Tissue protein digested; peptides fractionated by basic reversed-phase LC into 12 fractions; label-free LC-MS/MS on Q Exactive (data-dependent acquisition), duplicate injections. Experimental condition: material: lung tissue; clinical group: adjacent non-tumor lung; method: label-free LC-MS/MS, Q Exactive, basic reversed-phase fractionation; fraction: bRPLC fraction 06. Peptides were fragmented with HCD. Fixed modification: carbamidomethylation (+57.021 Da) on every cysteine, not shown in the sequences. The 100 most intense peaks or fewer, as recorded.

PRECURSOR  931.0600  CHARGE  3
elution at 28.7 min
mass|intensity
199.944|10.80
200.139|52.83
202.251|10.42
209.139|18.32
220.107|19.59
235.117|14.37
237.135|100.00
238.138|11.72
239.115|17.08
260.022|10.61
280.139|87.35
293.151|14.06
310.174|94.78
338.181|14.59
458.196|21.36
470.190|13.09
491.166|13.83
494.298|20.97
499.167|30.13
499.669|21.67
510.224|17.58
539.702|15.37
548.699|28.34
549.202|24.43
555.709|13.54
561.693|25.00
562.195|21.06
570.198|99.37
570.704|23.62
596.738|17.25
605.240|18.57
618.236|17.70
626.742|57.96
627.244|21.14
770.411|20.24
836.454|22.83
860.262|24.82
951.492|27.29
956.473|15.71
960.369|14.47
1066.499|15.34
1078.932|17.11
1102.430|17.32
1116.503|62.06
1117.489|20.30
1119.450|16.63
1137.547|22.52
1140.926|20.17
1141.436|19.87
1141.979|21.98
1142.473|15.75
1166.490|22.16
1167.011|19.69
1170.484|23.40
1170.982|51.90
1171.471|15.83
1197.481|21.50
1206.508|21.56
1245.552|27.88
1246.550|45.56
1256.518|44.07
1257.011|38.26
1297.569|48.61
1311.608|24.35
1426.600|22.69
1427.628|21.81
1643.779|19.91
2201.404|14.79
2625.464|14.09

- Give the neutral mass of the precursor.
  In daltons, 2790.158, from (m/z − 1.00728) × 3.

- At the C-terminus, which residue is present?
  Y, tyrosine.

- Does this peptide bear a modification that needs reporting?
  Yes. To report: carbamylation on the N-terminus.

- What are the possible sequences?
  (+43.01)-VHTECCHGDLLECADDRADLAKY
Match probability: 0.90

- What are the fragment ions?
  280.14	b2
293.15	y2-NH3
310.17	y2
458.20	internal ADDR
494.30	y4
510.22	b4
570.20	b9^2
570.70	b9^2 13C
626.74	b10^2
627.24	b10^2 13C
836.45	y7
951.49	y8
1066.50	y9
1137.55	y10
1140.93	b19-NH3^2
1141.44	b19-NH3^2 13C
1197.48	b20-NH3^2
1256.52	y21^2
1257.01	y21^2 13C
1297.57	y11
1426.60	y12

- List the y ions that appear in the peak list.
  y2, y4, y7, y8, y9, y10, y11, y12 and y21.

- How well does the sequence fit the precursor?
  The calculated m/z equals 931.0671; accordingly, the error equals -7.7 ppm.